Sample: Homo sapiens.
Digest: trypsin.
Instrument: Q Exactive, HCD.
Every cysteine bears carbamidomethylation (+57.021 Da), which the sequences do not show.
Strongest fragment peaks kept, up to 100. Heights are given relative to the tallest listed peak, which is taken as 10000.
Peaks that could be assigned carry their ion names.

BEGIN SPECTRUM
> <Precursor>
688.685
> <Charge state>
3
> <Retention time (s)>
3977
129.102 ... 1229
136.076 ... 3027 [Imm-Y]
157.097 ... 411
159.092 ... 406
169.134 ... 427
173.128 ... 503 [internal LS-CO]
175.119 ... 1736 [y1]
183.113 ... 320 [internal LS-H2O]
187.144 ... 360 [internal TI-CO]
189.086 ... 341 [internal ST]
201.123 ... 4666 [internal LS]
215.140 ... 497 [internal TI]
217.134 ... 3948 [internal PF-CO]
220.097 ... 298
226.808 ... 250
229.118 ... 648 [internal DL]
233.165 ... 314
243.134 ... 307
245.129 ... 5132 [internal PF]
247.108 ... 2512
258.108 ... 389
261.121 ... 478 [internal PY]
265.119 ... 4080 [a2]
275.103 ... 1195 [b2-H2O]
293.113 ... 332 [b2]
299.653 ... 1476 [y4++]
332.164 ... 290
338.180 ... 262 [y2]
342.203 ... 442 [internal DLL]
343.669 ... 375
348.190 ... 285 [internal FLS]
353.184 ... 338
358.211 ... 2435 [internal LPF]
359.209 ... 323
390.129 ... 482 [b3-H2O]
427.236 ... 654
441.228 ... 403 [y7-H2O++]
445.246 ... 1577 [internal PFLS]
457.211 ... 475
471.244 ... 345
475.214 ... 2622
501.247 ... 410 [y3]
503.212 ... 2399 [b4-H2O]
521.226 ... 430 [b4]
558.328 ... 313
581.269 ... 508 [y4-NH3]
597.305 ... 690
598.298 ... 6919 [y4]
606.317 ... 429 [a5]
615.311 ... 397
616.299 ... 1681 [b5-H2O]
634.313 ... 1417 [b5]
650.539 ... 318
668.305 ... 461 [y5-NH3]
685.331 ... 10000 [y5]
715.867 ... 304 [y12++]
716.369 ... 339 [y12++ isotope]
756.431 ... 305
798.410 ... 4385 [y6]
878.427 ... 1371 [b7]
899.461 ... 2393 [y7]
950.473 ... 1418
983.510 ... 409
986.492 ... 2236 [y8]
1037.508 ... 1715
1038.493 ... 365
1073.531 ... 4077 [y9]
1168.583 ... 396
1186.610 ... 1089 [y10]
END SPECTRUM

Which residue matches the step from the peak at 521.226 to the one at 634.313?
The gap equals 113.087 and corresponds to leucine or isoleucine (L/I), which has a residue mass of 113.084.

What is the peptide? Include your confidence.
EYDLLPFLSSTISPYYR
Posterior probability: 99%

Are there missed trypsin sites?
No site was missed.

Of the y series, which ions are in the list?
y1, y2, y3, y4, y5, y6, y7, y8, y9, y10 and y12.

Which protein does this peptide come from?
Alpha-crystallin A chain (CRYAA, P02489), residues 33 to 49.

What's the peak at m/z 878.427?
The peak at m/z 878.427 is assigned to b7, which represents the first 7 residues (EYDLLPF), charge 1+.